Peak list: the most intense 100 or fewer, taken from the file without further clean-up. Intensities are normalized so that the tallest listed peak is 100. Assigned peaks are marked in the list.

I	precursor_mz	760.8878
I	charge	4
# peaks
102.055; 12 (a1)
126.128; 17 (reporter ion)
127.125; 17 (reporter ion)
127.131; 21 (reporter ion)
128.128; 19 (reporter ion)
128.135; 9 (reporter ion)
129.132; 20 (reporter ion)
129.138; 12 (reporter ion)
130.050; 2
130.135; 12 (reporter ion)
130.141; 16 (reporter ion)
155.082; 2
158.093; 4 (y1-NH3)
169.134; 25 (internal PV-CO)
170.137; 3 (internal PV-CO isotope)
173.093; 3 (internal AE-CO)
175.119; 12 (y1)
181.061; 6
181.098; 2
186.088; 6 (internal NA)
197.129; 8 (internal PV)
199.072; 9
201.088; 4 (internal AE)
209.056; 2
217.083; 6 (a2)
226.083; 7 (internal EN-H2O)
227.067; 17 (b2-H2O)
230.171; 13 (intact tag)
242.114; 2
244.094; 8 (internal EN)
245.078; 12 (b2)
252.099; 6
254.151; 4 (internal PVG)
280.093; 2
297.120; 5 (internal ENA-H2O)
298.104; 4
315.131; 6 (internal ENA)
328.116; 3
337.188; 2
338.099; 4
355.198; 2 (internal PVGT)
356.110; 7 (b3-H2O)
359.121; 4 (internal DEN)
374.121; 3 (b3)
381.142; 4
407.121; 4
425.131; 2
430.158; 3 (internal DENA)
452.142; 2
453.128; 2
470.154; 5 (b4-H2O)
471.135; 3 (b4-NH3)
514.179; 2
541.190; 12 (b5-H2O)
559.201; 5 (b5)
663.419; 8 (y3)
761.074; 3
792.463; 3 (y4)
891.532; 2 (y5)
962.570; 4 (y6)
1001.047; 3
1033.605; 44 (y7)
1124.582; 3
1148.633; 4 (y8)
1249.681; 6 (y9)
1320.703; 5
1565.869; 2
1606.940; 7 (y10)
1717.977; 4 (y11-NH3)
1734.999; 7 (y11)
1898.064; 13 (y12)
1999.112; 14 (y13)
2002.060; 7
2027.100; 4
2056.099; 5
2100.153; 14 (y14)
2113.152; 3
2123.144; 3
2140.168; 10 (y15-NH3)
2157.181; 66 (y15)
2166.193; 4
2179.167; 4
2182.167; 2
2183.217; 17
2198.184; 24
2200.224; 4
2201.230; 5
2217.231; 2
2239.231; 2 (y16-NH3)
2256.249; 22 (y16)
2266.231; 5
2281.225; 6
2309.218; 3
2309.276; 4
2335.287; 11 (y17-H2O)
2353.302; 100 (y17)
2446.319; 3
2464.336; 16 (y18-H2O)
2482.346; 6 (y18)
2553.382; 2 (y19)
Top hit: EDENAEPVGTTYQK(+229.16)TDAAVEMK(+229.16)R
Confidence: 0.99
PTMs: a TMT 6/10/11-plex tag on K14 and a TMT 6/10/11-plex tag on K22; Formula: C123[13C]8H212N32[15N]2O46S; Theoretical neutral mass: 3039.5225 Da; Precursor error: -0.1 ppm; Matched intensity: 79%; Bond coverage: 20 of 22; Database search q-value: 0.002; Organism: Homo sapiens; Precursor neutral mass: 3039.522 Da; Residues whose order the peaks leave open: E1-D2, M21-K22

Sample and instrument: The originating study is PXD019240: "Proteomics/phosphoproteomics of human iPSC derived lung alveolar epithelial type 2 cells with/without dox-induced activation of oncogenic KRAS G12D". The sample analysed here came from Homo sapiens. Experimental condition: strain: iPSC line with NKX2-1 GFP and SFTPC tdTomato reporters; material: iPSC-derived alveolar epithelial type 2 cells; genotype: doxycycline-inducible KRAS G12D in AAVS1; extract: whole proteome; tmt mix: doxycycline vs vehicle. Digestion of the proteins employed trypsin. The instrument in this experiment was Q Exactive HF-X. Processing: isotope clusters collapsed and converted to charge 1; other peaks left as measured.